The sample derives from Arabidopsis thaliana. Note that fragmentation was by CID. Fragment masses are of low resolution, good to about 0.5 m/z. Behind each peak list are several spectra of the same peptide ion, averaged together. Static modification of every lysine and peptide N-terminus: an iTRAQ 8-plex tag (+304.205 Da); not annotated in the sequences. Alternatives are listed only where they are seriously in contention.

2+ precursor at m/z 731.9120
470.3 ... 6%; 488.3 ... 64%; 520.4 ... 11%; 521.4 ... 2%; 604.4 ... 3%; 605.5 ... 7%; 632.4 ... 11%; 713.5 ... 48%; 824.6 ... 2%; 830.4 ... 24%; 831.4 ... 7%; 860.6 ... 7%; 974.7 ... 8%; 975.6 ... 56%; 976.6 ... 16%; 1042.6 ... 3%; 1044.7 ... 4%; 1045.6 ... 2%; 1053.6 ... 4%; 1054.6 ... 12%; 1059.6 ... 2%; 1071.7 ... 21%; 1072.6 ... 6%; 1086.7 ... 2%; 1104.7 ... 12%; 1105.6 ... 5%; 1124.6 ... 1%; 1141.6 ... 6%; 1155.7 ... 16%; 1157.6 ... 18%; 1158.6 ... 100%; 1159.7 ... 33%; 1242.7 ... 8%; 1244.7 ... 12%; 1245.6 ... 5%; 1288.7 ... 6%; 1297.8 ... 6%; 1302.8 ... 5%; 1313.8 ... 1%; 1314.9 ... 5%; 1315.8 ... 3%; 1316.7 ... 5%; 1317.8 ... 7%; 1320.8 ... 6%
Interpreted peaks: {"y4": 488.3, "y7": 830.4, "y9": 1071.7, "b2": 520.4, "b5": 860.6, "b6": 975.6, "b7": 1104.7, "b9": 1288.7, "y4-H2O": 470.3, "y9-H2O": 1053.6, "y9-NH3": 1054.6, "b7-H2O": 1086.7, "a3": 605.5, "b2 isotope": 521.4, "y7 isotope": 831.4, "b6 isotope": 976.6, "y9 isotope": 1072.6, "b7 isotope": 1105.6}
Leading candidate: SQIVQDELAR (confidence 0.99)
Elemental formula: C55[13C]7H107N18[15N]O21
Calculated monoisotopic mass: 1461.8094 Da
Order not shown by the fragments: V4-Q5, L8-A9